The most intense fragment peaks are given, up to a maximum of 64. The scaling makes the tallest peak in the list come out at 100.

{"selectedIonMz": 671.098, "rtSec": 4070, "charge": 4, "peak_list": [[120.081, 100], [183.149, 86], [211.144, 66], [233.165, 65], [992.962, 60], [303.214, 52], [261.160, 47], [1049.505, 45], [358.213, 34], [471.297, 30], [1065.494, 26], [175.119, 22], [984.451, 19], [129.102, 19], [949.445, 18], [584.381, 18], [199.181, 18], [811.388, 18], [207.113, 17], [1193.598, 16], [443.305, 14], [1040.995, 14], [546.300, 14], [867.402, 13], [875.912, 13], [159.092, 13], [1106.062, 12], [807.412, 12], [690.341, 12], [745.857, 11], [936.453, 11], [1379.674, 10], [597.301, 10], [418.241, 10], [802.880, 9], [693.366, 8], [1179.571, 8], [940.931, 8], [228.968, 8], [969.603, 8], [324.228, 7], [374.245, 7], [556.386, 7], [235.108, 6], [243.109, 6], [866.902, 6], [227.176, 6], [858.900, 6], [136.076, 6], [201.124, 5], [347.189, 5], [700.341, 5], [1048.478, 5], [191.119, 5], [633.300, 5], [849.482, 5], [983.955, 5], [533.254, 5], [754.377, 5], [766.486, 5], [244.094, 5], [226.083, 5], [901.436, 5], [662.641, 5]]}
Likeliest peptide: LPIFIISFENQWKEENFQDK(fo)K
ID confidence: strong, 85%
Alternative assignments: none
Molecular formula: C126H185N29O36
Calculated mass: 2680.3537 Da
Observed mass: 2680.363 Da
Order not shown by the fragments: L1-P2, D19-K21
Fragment assignments:
ion	m/z
Imm-F	120.081
y1-H2O	129.102
Imm-W	159.092
a2	183.149
internal II-CO	199.181
internal IS	201.124
internal SF-CO	207.113
b2	211.144
internal EN-H2O	226.083
internal II	227.176
internal IF-CO	233.165
internal SF	235.108
internal NQ	243.109
internal EN	244.094
internal IF	261.160
b3	324.228
y5++	347.189
internal PIF	358.213
internal IFI	374.245
y3	418.241
a4	443.305
b4	471.297
y8++	533.254
y4	546.300
b5	584.381
y9++	597.301
y14+++	633.300
y10++	690.341
y5	693.366
y11-NH3++	745.857
y11++	754.377
b7-H2O	766.486
y12-NH3++	802.880
y6	807.412
y12++	811.388
y13-H2O++	866.902
y13-NH3++	867.402
y13++	875.912
y7	936.453
y14-NH3++	940.931
y14++	949.445
y15-H2O++	983.955
y15-NH3++	984.451
y15++	992.962
y16-NH3++	1040.995
y8-NH3	1048.478
y16++	1049.505
y8	1065.494
y17++	1106.062
y18++	1179.571
y9	1193.598
y10	1379.674

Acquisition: Experimental condition: organism: Metallosphaera javensis; material: whole cells; treatment: none (host monoculture). Proteolytic enzyme: trypsin. Instrument: Orbitrap Exploris 480, HCD.